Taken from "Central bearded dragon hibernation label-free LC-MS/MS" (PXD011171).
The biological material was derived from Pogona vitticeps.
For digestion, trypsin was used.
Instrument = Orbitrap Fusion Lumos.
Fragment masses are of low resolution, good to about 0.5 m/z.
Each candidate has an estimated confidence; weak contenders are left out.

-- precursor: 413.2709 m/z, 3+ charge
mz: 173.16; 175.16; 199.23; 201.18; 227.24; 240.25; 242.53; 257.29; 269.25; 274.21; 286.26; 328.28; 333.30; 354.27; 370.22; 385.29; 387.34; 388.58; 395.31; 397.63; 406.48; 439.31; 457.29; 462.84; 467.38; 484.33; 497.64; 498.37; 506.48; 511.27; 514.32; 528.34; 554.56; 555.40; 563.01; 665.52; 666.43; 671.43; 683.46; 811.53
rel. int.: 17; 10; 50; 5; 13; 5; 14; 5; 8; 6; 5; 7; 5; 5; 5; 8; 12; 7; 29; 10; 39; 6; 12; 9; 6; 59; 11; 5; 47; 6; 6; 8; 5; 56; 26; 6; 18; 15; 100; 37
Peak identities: y(1) (175.16); y(2) (274.21); y(3) (387.34); y(4) (484.33); y(7) (811.53); y(7)(2+) (406.48); y(8)(2+) (462.84); y(9)(2+) (506.48); y(10)(2+) (563.01); b(2) (227.24); y(2)-17 (257.29); y(4)-17 (467.38); a(2) (199.23); a(3) (286.26); b(5)-18(2+) or y(5)-18(2+) (269.25); y(5) or b(5) (555.40); y(6)-17 or b(6)-17 (666.43); y(6) or b(6) (683.46)
Best candidate: LISLKQAPLVR
ID confidence: high, 99%
PTMs: none | Theoretical neutral mass: 1236.7918 Da | Error: -0.7 ppm | Matched intensity: 72% | Bond coverage: 8 of 10 | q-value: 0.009 | Protein: Clathrin light chain (CLTA, A0A6J0TFA1) | Neutral mass: 1236.791 Da | Specificity: one end was not made by the enzyme | Order not shown by the fragments: K5-A7